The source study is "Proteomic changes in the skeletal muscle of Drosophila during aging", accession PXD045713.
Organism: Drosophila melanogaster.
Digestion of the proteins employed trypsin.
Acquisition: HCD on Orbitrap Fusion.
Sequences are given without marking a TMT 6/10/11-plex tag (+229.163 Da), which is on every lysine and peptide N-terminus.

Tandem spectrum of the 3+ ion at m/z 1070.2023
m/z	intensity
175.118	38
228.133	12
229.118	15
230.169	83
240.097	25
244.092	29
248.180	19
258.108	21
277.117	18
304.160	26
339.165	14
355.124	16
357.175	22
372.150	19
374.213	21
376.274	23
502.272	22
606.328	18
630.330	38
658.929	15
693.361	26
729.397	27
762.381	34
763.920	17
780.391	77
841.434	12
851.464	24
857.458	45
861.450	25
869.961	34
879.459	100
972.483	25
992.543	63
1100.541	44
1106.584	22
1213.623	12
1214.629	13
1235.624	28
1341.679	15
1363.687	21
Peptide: TSTSSSVLNEQVEFEQIQDQVQQQAR
Confidence in the match: confident, 99%
Alternative assignments: none
Modifications: only the fixed ones
Calculated monoisotopic mass: 3207.5847 Da
Precursor error: +0.1 ppm
Share of listed intensity explained: 86%
Cleavages seen: 18 of 25
Neutral mass: 3207.585 Da
Order not fixed by the main ion series: T1-S4, V12-E15, Q24-A25
Explained peaks:
y1 175.12
LN internal 228.13
VE internal 229.12
whole tag 230.17
EQ-H2O internal 240.10
NE internal 244.09
EQ internal 258.11
EF internal 277.12
LNE-H2O internal 339.17
LNE internal 357.18
NEQ internal 372.15
y3 374.21
y4 502.27
b4 606.33
y5 630.33
b5 693.36
y6 729.40
b6-H2O 762.38
b6 780.39
a7 851.46
y7 857.46
b7-H2O 861.45
b7 879.46
y8 972.48
b8 992.54
y9 1100.54
b9 1106.58
y10 1213.62
y10 iso1 1214.63
b10 1235.62
y11 1341.68
b11 1363.69